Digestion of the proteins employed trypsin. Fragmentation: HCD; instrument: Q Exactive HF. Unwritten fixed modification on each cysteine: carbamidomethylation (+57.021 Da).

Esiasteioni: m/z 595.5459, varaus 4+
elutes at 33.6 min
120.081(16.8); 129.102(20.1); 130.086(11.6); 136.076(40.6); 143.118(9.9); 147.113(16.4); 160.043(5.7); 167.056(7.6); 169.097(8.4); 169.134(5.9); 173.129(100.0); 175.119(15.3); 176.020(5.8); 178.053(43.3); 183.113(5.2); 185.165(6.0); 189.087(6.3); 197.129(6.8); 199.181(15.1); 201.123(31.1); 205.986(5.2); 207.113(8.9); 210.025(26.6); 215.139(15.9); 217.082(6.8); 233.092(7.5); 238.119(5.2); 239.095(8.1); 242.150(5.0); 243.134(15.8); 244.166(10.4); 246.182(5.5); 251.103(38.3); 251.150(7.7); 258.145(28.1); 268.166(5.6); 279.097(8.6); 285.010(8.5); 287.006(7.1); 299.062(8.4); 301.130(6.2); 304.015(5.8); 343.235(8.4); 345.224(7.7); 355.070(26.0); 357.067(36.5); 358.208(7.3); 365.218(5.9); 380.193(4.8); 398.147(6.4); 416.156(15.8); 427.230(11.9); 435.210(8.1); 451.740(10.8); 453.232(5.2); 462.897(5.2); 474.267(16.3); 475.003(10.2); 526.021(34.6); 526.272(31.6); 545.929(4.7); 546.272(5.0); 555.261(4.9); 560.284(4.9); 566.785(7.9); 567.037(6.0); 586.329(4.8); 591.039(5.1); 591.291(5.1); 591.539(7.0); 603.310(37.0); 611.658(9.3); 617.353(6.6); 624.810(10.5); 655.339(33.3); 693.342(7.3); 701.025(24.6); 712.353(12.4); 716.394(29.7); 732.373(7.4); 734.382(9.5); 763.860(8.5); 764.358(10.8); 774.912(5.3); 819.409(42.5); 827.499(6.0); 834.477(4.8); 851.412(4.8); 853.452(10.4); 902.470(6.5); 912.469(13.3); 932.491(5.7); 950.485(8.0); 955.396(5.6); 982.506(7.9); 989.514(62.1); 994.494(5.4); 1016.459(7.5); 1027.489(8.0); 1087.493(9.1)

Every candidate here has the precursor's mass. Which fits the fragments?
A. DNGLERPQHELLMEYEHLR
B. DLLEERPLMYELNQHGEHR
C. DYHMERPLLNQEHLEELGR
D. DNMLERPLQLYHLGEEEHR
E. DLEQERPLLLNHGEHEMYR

DYHMERPLLNQEHLEELGR (C).

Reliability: secure, 99%
Peak annotations: 136.076 = immonium Y, 251.103 = a2, 603.310 = y5, 526.021 = y17 4+, 655.339 = y16 3+, 526.272 = y17 4+ iso1, 716.394 = y6, 701.025 = y17 3+, 474.267 = y4, 416.156 = b3, 175.119 = y1, 427.230 = y7 2+, 764.358 = b12 2+ iso1, 853.452 = y7, 611.658 = y15 3+, 279.097 = b2, 763.860 = b12 2+, 566.785 = y18 4+, 345.224 = y3, 591.539 = prec-NH3 4+ iso1, 398.147 = b3-H2O, 567.037 = y18 4+ iso1, 591.291 = prec-NH3 4+, 591.039 = prec-H2O 4+, 555.261 = b13 3+, 380.193 = internal EHL